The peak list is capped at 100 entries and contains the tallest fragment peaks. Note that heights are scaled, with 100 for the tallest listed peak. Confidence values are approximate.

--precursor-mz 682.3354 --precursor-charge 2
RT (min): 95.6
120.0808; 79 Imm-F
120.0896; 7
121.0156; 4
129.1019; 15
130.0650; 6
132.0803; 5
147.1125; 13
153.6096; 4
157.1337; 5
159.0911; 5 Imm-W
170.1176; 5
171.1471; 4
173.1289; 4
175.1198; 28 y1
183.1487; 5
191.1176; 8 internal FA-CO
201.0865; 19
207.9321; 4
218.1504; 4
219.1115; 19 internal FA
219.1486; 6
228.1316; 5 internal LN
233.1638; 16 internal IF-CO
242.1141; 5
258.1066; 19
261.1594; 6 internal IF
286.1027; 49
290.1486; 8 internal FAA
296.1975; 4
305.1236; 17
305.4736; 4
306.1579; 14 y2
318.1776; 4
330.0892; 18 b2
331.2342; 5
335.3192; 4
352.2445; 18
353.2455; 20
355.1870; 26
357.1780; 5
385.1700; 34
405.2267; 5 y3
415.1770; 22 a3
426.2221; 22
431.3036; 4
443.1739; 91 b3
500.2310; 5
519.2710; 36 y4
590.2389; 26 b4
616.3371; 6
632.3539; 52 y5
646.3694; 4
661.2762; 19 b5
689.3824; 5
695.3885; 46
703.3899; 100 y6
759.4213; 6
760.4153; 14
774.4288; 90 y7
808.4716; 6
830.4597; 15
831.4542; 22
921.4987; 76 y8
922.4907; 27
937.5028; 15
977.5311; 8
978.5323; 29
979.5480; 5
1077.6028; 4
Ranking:
1. C(pyrocam)WIFAALNVMR: likely

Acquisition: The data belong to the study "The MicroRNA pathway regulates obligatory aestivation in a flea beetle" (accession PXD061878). The biological source of the sample is Psylliodes chrysocephalus. The sample: material: whole body, adult females (pool of 4). The proteins were cleaved with trypsin. The peptide ions were fragmented by HCD; the mass spectrometer was Q Exactive.